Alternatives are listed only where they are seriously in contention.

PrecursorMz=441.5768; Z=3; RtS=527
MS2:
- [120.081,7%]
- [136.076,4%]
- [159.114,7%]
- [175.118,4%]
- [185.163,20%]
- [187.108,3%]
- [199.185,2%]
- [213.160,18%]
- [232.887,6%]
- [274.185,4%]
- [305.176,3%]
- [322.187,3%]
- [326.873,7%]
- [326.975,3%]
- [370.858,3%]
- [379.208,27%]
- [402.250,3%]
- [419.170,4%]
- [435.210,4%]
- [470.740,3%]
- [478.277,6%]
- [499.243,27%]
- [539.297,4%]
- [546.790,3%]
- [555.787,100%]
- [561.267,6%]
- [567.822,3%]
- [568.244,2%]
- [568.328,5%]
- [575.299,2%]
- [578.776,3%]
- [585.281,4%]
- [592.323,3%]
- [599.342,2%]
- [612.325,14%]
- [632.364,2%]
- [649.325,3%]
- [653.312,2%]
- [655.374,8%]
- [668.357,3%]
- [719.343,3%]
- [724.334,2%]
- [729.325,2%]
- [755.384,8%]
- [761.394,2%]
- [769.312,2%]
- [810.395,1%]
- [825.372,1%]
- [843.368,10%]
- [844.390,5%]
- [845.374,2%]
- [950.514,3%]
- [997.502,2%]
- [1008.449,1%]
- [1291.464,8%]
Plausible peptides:
  VLIGNASEHQVR	secure, 99%
Modified residues: none | Calculated mass: 1321.7102 Da | Bonds covered: 10 of 11 | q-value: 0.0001
Interpreted peaks: y1 175.118, a2 185.163, b2 213.160, y2 274.185, y10^3 370.858, y3 402.250, y8^2 470.740, y9^2 499.243, y4 539.297, y10-H2O^2 546.790, y10^2 555.787, y11^2 612.325, b7 655.374, y5 668.357, y6 755.384

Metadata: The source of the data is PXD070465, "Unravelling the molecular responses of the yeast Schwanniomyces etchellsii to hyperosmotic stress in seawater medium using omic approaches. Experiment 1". Conditions of this sample: organism: Schwanniomyces etchellsii; strain: CECT 11406; material: yeast cells. The enzyme used for digestion was trypsin. Acquisition instrument: TripleTOF 6600+.